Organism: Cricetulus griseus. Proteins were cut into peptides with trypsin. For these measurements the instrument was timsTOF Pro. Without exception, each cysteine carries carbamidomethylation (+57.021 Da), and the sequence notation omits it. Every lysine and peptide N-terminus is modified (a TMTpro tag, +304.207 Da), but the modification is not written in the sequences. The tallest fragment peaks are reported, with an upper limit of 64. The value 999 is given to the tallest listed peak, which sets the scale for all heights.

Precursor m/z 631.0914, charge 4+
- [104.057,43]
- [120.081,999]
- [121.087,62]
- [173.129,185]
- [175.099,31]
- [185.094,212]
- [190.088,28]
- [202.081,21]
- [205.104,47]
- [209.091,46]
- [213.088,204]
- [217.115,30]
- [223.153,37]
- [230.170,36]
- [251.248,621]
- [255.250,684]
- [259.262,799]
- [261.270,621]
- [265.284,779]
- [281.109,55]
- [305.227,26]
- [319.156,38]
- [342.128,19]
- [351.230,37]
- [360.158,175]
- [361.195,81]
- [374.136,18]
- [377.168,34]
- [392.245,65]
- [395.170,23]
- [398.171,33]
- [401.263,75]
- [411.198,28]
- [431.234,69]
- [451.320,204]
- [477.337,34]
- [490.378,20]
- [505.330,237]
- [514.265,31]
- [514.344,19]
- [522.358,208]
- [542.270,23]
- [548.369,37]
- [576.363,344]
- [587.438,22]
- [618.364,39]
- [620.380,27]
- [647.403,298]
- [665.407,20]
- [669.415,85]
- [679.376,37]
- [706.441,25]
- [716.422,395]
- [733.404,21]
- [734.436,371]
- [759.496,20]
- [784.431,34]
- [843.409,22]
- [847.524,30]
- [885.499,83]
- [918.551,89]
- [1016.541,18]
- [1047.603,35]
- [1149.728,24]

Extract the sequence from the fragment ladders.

A neutral mass of 2520.336 Da follows from the precursor at m/z 631.0914 with charge 4+.

Here is the y series, read from the C-terminus and starting from water plus a proton (19.018):
y1 451.320: +432.302 = K(+304.21)
y2 522.358: +71.038 = A
y3 669.415: +147.057 = F
y5 885.499: +216.084 = tentatively D + T, or E + S, order unknown
y6 1016.541: +131.042 = M
Whole peptide (MH+) minus the last y ion: 1504.80 = residues not identified by this step

Stepping through the b ions from the N-terminus, beginning from a proton (1.007):
b1 392.245: +391.238 = S with the terminal +304.21
b2 505.330: +113.085 = L/I
b3 576.363: +71.033 = A
b4 647.403: +71.040 = A
b5 734.436: +87.033 = S
b6 847.524: +113.088 = L/I
b7 918.551: +71.027 = A
b8 1047.603: +129.052 = E

Across the two ladders, b 1047.603 to the complement of y 1016.541: 458.21 = residues not identified by this step

Reading, N- to C-terminus: SLAASLAE[458.21 Da]M[216.084 Da]FAK (unresolved stretches are given as masses). L is written for L/I.

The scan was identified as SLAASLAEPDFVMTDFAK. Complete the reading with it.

PDFV weighs 458.217, for the gap of 458.21.
TD weighs 216.075, for the gap of 216.084.
The peptide's calculated mass is 2520.343 Da.

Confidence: 0.99
Fragment annotation: 120.08 Imm-F, 716.42 b5-H2O, 734.44 b5, 576.36 b3, 647.40 b4, 505.33 b2, 522.36 y2, 451.32 y1, 360.16 internal PDF, 918.55 b7, 669.42 y3, 885.50 y5, 392.25 b1, 548.37 a3, 1047.60 b8, 477.34 a2, 847.52 b6, 706.44 a5, 342.13 internal EPD, 1016.54 y6